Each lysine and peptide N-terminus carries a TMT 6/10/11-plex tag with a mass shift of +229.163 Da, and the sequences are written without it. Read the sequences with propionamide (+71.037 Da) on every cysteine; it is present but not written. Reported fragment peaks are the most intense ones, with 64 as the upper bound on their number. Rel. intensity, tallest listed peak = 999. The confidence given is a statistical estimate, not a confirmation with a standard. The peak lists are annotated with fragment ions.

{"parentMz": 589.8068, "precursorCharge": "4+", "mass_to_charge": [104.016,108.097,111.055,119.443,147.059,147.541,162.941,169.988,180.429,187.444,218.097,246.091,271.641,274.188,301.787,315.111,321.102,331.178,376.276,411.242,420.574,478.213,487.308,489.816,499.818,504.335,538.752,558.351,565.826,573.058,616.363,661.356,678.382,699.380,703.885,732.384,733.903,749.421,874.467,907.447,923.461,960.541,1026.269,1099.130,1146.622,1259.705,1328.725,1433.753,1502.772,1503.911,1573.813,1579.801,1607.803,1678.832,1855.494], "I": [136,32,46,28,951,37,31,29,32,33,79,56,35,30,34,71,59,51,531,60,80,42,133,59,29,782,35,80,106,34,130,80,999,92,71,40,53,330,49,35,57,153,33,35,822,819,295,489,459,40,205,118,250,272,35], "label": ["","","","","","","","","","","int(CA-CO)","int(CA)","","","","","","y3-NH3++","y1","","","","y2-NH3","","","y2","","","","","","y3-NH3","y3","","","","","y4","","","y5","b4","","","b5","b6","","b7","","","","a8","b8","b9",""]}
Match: KEEDWICCACQK
Reliability: secure
Formula: C93[13C]12H169N22[15N]3O29S3
Calculated mass: 2355.1994 Da
Precursor mass error: -0.5 ppm
Explained intensity: 62%
Backbone bonds with an ion: 8 of 11
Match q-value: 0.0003
Protein: Myelin-associated oligodendrocyte basic protein (Mobp, Q9D2P8)
Location: 56-67
Neutral mass: 2355.198 Da
Order not shown by the fragments: K1-D4

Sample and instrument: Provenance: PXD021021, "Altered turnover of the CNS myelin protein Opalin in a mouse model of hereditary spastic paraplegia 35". organism=Mus musculus. Experimental condition: material: brain myelin; mixed conditions: wild type and FA2H knockout at 6, 13 and 17 months. enzyme=trypsin. Spectra were acquired on LTQ Orbitrap Velos. Processing: isotope clusters collapsed and converted to charge 1; other peaks left as measured.